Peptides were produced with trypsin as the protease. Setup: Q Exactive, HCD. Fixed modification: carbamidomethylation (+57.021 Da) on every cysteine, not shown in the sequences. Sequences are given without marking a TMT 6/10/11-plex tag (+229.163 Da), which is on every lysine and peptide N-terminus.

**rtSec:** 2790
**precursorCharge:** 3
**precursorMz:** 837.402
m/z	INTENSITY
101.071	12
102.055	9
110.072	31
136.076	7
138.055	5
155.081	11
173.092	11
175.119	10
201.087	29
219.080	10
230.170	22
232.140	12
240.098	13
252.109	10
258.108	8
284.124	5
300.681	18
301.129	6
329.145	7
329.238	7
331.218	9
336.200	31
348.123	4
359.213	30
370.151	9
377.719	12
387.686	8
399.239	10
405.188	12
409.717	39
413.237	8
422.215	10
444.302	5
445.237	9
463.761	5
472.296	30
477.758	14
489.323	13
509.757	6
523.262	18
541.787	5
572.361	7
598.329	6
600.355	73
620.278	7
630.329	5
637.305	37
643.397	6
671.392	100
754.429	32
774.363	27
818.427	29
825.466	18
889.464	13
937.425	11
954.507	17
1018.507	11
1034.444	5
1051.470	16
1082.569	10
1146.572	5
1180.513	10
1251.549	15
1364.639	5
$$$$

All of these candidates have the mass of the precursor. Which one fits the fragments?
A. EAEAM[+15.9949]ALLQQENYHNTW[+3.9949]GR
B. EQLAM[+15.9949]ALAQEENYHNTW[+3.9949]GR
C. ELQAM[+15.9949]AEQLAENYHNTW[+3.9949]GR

The peptide is ELQAM[+15.9949]AEQLAENYHNTW[+3.9949]GR (C).

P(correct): 0.90
Interpreted peaks: 101.071: imm(Q), 102.055: imm(E), 110.072: imm(H), 136.076: imm(Y), 173.092: int AE-CO, 175.119: y1, 201.087: int AE, 219.080: int AM[+15.9949], 230.170: whole tag, 232.140: y2, 240.098: int EQ-H2O, 252.109: int HN, 258.108: int EQ, 301.129: int YH, 329.145: int AEQ, 331.218: a1, 348.123: int M[+15.9949]AE, 359.213: b1, 387.686: y6 2+, 405.188: y3-NH3, 422.215: y3, 444.302: a2, 472.296: b2, 523.262: y4, 572.361: a3, 600.355: b3, 620.278: y5-NH3, 637.305: y5, 643.397: a4, 671.392: b4, 754.429: b5-CH4SO, 774.363: y6, 818.427: b5, 825.466: b6-CH4SO, 889.464: b6, 937.425: y7, 954.507: b7-CH4SO, 1018.507: b7, 1034.444: y8-NH3, 1051.470: y8, 1082.569: b8-CH4SO, 1146.572: b8, 1180.513: y9, 1251.549: y10, 1364.639: y11